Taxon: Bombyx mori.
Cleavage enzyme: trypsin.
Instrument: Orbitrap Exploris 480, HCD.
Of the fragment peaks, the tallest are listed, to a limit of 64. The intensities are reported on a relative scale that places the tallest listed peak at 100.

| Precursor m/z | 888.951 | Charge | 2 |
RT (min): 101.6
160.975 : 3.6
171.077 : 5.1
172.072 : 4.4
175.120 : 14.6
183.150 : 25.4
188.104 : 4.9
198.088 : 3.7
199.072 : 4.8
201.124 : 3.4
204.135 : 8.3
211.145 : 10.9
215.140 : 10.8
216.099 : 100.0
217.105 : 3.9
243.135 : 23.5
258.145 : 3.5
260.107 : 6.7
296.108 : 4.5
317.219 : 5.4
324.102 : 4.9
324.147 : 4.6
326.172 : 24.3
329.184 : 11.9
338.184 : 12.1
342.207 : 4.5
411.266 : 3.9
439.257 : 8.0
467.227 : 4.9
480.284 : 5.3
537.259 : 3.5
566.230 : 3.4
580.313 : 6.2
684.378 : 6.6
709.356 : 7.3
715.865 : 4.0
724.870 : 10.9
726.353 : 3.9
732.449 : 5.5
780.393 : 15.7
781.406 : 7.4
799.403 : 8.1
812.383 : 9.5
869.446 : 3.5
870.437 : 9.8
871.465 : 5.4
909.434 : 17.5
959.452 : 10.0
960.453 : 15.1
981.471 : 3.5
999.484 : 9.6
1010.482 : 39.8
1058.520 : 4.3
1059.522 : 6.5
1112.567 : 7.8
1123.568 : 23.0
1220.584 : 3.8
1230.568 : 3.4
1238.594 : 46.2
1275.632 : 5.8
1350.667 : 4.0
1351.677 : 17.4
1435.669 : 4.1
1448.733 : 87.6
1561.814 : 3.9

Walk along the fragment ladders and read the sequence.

Precursor m/z = 888.951, charge = 2+, neutral mass = 1775.887 Da.

y ions read from the C-terminal end; the starting point is water plus a proton (19.018):
y1 175.120: +156.102 = R
y2 338.184: +163.064 = Y
y3 467.227: +129.043 = E
y4 580.313: +113.086 = L/I
y5 709.356: +129.043 = E
y6 780.393: +71.037 = A
y7 909.434: +129.041 = E
y8 1010.482: +101.048 = T
y9 1123.568: +113.086 = L/I
y10 1238.594: +115.026 = D
y11 1351.677: +113.083 = L/I
y12 1448.733: +97.056 = P
y13 1561.814: +113.081 = L/I
Mass difference, last y ion to MH+: 215.08 = perhaps N + T, or Q + S (order unknown)

In the b series, reading runs from the N-terminus and begins at a proton (1.007):
b2 216.099: +215.092 = perhaps N + T, or Q + S (order unknown)
b3 329.184: +113.085 = L/I

Sequence with mass gaps: <gap 215.092>LPLDLTEAELEYR. I and L are not distinguished.

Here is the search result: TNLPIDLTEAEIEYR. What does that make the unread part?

Gap 215.092 -> TN (215.091)
The peptide's calculated mass is 1775.894 Da.

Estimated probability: 90%
Peaks accounted for:
m/z 175.120: y1 +R
m/z 338.184: y2 +Y
m/z 467.227: y3 +E
m/z 580.313: y4 +I
m/z 709.356: y5 +E
m/z 780.393: y6 +A
m/z 909.434: y7 +E
m/z 1010.482: y8 +T
m/z 1123.568: y9 +L
m/z 1238.594: y10 +D
m/z 1351.677: y11 +I
m/z 1448.733: y12 +P
m/z 724.870: y12(2+)
m/z 1561.814: y13 +L
m/z 781.406: y13(2+)
m/z 216.099: b2 +TN
m/z 329.184: b3 +L
m/z 1220.584: y10-18
m/z 715.865: y12-18(2+)
m/z 198.088: b2-18
m/z 199.072: b2-17
m/z 188.104: a2
m/z 183.150: int. LP-28
m/z 211.145: int. LP
m/z 215.140: int. LT
m/z 243.135: int. EI
m/z 326.172: int. PID
m/z 342.207: int. IDL
m/z 439.257: int. LPID